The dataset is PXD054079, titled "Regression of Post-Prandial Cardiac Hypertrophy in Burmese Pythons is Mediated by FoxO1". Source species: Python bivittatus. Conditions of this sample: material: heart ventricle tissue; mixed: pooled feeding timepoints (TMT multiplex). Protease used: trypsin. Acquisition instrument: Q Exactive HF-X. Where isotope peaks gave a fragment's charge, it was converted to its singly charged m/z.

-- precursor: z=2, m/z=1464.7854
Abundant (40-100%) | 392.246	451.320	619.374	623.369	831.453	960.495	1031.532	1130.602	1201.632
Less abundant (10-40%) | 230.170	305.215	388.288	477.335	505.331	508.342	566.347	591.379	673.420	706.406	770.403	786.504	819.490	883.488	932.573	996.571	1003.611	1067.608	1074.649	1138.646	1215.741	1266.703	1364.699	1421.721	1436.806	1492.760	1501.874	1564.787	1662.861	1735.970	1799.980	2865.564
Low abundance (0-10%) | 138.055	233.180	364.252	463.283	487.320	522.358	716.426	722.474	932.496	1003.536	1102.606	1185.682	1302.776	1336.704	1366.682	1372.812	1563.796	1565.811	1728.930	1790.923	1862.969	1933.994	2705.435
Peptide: [TMTpro]-SINPDEAVAYGAAVQAAILM[Oxidation]GDK[TMTpro] (prob. 99%)
Modified residues: a TMTpro tag on the N-terminus, oxidation on M20 and a TMTpro tag on K23
Chemical formula: C116[13C]14H212N28[15N]4O41S
Calculated mass: 2927.5560 Da
Error: +0.1 ppm
Share of listed intensity explained: 80%
Cleavages seen: 22 of 22
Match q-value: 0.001
From protein: Heat shock-related 70 kDa protein 2 (HSPA2, A0A9F2WGJ4)
Position in protein: 365-387
Observed mass: 2927.556 Da
Annotation: 305.215 is whole tag | 364.252 is a1 | 392.246 is b1 | 451.320 is y1 | 477.335 is a2 | 487.320 is b2-H2O | 505.331 is b2 | 566.347 is y2 | 591.379 is a3 | 619.374 is b3 | 623.369 is y3 | 706.406 is y4-CH4SO | 716.426 is b4 | 770.403 is y4 | 819.490 is y5-CH4SO | 831.453 is b5 | 883.488 is y5 | 932.496 is a6 | 932.573 is y6-CH4SO | 960.495 is b6 | 996.571 is y6 | 1003.536 is a7 | 1003.611 is y7-CH4SO | 1031.532 is b7 | 1067.608 is y7 | 1074.649 is y8-CH4SO | 1102.606 is a8 | 1130.602 is b8 | 1138.646 is y8 | 1201.632 is b9 | 1266.703 is y9 | 1336.704 is a10 | 1364.699 is b10 | 1372.812 is y11-CH4SO | 1421.721 is b11 | 1436.806 is y11 | 1492.760 is b12 | 1563.796 is b13 | 1662.861 is b14 | 1790.923 is b15